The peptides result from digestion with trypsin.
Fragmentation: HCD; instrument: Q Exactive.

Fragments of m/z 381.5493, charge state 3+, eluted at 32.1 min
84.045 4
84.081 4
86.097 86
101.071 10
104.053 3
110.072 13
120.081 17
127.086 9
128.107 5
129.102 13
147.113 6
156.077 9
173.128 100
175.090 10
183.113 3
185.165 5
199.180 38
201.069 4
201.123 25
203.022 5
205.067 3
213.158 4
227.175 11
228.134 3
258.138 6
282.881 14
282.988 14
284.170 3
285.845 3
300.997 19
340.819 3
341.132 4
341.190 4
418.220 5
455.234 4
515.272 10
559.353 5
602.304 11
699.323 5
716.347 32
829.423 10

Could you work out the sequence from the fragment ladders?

Converting the precursor at m/z 381.5493 (3+) to neutral mass gives 1141.626 Da.

y ions: C-terminus first, starting mass water plus a proton (19.018):
y1 147.113: +128.095 = K
y2 284.170: +137.057 = H
y3 341.190: +57.020 = G
y4 455.234: +114.044 = N
y5 602.304: +147.070 = F
y6 716.347: +114.043 = N
y7 829.423: +113.076 = L/I
Last y ion to whole peptide (MH+): 313.21 = an unresolved gap

Combined: [gap 313.21]LNFNGHK. These steps give only the mass of each gap. Read L as L or I.

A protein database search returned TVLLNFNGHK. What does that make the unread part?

- TVL: calculated 313.200, observed 313.21
Peptide mass: 1141.624 Da (calculated).

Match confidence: 99%
Fragment annotation: 84.081 K-NH3 immonium, 86.097 L/I immonium, 110.072 H immonium, 120.081 F immonium, 129.102 y1-H2O, 147.113 y1, 173.128 a2, 183.113 b2-H2O, 185.165 int VL-CO, 199.180 int LL-CO, 201.123 b2, 213.158 int VL, 227.175 int LL, 228.134 int LN, 284.170 y2, 341.190 y3, 455.234 y4, 602.304 y5, 699.323 y6-NH3, 716.347 y6, 829.423 y7